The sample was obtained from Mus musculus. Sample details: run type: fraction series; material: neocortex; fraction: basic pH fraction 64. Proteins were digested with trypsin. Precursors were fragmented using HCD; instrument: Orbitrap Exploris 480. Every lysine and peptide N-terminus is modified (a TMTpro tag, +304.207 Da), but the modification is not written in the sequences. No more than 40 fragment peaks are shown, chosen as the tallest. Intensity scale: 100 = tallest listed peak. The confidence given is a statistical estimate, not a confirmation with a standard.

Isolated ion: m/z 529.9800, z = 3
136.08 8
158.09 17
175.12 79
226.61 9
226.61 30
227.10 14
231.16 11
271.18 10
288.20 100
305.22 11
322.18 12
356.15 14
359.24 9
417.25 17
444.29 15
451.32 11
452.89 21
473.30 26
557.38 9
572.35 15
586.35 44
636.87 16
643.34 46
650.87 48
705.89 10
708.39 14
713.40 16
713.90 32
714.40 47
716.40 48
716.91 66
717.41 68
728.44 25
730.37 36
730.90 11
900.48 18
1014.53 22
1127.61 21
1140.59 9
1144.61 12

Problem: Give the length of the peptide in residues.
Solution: Residue count: 11.

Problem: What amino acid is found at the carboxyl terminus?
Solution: R (arginine).

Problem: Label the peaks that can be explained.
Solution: 175.12 -> y1 +R, 288.20 -> y2 +I, 417.25 -> y3 +E, 643.34 -> y5 +PE, 322.18 -> y5²⁺, 730.37 -> y6 +S, 900.48 -> y8 +GL, 1014.53 -> y9 +N, 1127.61 -> y10 +I, 231.16 -> b1²⁺ +R, 473.30 -> b6²⁺, 586.35 -> b8²⁺ +PE, 650.87 -> b9²⁺ +E, 158.09 -> y1-NH3, 271.18 -> y2-NH3, 557.38 -> b2-NH3, 728.44 -> b4-NH3, 227.10 -> int(PE), 356.15 -> int(PEE), 305.22 -> tag ion

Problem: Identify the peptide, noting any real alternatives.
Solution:
1) RINGLSPEEIR | 0.99

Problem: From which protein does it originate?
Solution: Katanin p60 ATPase-containing subunit A-like 1 (Katnal1, Q8K0T4), residues 433 to 443.

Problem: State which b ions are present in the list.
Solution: b1, b6, b8 and b9.